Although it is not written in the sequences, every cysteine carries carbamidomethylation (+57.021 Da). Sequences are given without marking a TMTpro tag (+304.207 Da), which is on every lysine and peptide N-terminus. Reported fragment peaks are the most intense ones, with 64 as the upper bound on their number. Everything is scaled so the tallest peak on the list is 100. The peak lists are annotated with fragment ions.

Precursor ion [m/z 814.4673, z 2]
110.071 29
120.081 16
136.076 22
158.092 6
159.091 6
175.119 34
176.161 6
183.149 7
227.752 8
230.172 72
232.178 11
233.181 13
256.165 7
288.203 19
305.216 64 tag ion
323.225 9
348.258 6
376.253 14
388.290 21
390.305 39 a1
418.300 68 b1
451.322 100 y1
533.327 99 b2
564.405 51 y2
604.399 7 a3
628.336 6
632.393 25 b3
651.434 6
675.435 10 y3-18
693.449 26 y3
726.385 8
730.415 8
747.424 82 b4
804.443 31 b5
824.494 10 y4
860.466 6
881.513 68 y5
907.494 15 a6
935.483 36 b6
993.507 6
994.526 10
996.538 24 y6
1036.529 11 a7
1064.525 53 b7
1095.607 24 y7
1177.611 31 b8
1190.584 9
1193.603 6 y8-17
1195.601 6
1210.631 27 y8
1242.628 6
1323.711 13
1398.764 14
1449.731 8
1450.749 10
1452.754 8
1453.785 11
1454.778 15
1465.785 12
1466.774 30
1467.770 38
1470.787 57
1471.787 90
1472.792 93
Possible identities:
#1 IDVDGMELK: 99%
Molecular formula: C59[13C]14H124N12[15N]4O22S | Precursor error: +3.2 ppm | Explained intensity: 54% | Bond coverage: 8 of 8 | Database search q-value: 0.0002 | Protein match: FYVE, RhoGEF and PH domain-containing protein 1 (FGD1, P98174) | Taxon: Homo sapiens | Measured neutral mass: 1626.920 Da | Residues whose order the peaks leave open: none

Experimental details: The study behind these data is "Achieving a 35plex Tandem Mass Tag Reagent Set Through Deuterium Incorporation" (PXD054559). Sample: Homo sapiens. Conditions of this sample: material: cells. Proteins were proteolysed with trypsin. Method used for fragmentation: HCD.